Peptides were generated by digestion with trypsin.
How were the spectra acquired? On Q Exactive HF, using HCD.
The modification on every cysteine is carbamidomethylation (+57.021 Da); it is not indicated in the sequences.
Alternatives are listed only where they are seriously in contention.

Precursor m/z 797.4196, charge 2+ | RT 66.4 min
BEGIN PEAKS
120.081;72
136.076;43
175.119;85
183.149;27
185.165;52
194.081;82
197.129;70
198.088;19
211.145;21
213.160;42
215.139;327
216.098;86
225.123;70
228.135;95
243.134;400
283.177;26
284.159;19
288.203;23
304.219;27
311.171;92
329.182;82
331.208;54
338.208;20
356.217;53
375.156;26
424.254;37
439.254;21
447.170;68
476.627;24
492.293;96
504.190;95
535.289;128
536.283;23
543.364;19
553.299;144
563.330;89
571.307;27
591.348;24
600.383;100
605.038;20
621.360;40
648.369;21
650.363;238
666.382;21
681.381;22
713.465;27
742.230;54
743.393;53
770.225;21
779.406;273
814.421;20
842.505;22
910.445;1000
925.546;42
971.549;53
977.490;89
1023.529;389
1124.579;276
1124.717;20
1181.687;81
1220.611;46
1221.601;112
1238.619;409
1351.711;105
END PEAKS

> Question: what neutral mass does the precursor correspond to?
With 1.00728 as the proton mass, (m/z − 1.00728) × 2 = 1592.825 Da.

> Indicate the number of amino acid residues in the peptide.
A total of 14 residues.

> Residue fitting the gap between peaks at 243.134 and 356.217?
The gap equals 113.083 and corresponds to leucine or isoleucine (L/I), which has a residue mass of 113.084.

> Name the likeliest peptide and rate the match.
ELLNTIMESAGFLR (firm)

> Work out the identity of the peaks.
120.081 [Imm-F]; 175.119 [y1]; 198.088 [internal NT-H2O]; 215.139 [a2]; 216.098 [internal NT]; 225.123 [b2-H2O]; 228.135 [internal LN]; 243.134 [b2]; 288.203 [y2]; 311.171 [internal LNT-H2O]; 329.182 [internal LNT]; 338.208 [b3-H2O]; 356.217 [b3]; 492.293 [y4]; 553.299 [b5-H2O]; 563.330 [y5]; 571.307 [b5]; 650.363 [y6]; 666.382 [b6-H2O]; 779.406 [y7]; 910.445 [y8]; 1023.529 [y9]; 1124.579 [y10]; 1220.611 [y11-H2O]; 1221.601 [y11-NH3]; 1238.619 [y11]; 1351.711 [y12]

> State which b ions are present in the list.
b2, b3 and b5.

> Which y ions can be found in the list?
y1, y2, y4, y5, y6, y7, y8, y9, y10, y11 and y12.